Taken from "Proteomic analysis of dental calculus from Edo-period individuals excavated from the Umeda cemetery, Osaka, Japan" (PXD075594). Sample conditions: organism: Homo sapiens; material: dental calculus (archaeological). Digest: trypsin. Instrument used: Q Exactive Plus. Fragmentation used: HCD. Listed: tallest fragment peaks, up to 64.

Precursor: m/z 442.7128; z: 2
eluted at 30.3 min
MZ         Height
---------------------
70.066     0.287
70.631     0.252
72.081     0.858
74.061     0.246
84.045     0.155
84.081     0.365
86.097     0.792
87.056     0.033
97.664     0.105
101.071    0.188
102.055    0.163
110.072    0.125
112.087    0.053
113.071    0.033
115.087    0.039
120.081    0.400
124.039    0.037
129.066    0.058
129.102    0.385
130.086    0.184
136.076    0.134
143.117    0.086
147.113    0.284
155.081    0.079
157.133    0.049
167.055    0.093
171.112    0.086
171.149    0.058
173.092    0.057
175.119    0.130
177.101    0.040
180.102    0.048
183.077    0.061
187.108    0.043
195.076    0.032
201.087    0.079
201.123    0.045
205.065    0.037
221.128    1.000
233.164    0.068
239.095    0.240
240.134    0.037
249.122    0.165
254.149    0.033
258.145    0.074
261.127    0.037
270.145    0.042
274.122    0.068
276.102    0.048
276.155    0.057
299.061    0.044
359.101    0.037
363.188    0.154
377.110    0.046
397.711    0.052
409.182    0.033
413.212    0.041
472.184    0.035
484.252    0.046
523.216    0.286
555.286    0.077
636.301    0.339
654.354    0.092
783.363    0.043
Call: TFIC(cam)SEK - 99%
PTMs: carbamidomethylation on C4; Cleavages seen: 6 of 6; Neutral mass: 883.411 Da
Peak labels: 221.128 (a2); 86.097 (imm(L/I)); 120.081 (imm(F)); 129.102 (y1-H2O); 84.081 (imm(K-NH3)); 636.301 (y5); 523.216 (y4); 147.113 (y1); 74.061 (a1); 130.086 (y1-NH3); 249.122 (b2); 102.055 (imm(E)); 84.045 (imm(E-H2O)); 363.188 (y3); 258.145 (y2-H2O); 274.122 (int IC(cam)); 276.155 (y2); 377.110 (int C(cam)SE); 783.363 (y6); 359.101 (int C(cam)SE-H2O)